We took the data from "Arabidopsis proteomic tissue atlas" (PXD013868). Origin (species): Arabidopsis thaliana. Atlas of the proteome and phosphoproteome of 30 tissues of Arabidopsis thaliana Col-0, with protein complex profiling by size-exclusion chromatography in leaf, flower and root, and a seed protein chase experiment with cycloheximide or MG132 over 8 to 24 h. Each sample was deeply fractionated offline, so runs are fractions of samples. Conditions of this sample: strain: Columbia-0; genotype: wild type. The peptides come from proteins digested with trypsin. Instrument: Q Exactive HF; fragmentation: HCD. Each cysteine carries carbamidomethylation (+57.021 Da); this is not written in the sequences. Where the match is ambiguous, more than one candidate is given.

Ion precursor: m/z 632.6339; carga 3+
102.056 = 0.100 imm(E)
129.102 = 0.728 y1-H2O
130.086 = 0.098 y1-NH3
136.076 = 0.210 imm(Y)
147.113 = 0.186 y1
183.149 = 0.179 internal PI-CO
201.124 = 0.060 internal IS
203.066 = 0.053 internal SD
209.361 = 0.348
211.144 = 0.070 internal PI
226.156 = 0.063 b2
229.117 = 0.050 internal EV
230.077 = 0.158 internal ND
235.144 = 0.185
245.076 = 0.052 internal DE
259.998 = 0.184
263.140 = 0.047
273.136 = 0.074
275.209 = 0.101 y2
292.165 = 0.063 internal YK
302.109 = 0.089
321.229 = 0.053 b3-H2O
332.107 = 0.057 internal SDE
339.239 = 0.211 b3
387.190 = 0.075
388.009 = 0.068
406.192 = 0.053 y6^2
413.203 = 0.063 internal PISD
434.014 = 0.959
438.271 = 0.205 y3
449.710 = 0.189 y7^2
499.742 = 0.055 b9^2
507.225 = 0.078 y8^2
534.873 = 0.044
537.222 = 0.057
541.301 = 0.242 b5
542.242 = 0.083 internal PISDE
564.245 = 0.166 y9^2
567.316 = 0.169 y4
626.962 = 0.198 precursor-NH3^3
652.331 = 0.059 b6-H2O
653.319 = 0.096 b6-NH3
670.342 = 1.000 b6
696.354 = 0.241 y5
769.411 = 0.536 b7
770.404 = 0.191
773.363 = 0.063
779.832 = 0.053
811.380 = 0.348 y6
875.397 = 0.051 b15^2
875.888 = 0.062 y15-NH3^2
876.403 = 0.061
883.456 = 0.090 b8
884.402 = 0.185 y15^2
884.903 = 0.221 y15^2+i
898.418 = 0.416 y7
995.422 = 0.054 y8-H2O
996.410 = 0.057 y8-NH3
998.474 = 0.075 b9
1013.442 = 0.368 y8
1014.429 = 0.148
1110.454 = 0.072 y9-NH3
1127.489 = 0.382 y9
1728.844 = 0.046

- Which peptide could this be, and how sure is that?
  #1 KPISDEVNDSDEEYKK (confidence 99%)

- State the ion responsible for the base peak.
  That peak, m/z 670.342, is b6: the first 6 residues (KPISDE), charge 1+.

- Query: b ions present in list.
  b2, b3, b5, b6, b7, b8, b9 and b15.

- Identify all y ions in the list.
  y1, y2, y3, y4, y5, y6, y7, y8, y9 and y15.